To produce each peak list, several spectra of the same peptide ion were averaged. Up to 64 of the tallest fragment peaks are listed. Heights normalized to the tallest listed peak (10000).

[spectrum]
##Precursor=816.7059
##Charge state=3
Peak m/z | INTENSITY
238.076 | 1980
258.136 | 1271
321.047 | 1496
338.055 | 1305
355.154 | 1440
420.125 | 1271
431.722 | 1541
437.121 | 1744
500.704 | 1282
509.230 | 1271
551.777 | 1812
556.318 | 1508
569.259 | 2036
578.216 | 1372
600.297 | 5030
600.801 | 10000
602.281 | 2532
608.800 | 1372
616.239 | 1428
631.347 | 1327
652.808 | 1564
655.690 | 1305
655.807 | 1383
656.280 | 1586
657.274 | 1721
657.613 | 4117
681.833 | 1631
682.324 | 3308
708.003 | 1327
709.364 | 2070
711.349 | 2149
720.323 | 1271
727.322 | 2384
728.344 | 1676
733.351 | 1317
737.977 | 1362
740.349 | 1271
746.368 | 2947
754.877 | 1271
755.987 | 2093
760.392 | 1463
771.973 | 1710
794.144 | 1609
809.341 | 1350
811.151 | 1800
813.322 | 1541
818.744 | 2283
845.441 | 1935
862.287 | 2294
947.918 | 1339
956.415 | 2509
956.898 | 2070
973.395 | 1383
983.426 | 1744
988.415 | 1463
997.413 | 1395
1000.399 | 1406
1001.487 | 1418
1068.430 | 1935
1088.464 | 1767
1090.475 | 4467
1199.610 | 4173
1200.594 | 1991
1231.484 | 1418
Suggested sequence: PEFYFEEGSYPEQVDWIGQK
ID confidence: 0.90
Could also be: n/a
Chemical formula: C115H154N24O36; Monoisotopic mass: 2447.0958 Da; Intensity explained: 28%; Residues the ladder does not order: P1-Y4, F5-E6, E7-S9, E12-Q13, W16-K20
Assignments: 258.14 = y2-NH3; 355.15 = int. PEQ; 551.78 = y9++; 600.30 = y10++; 631.35 = y5; 681.83 = y11++; 728.34 = y6-H2O; 746.37 = y6; 809.34 = y14-H2O++; 813.32 = b6; 845.44 = y7; 947.92 = y16-NH3++; 956.42 = y16++; 1068.43 = b9-H2O; 1199.61 = y10; 1200.59 = y10 iso1; 1231.48 = b10-H2O

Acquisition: The biological source of the sample is Zea mays. Precursors were fragmented using CID.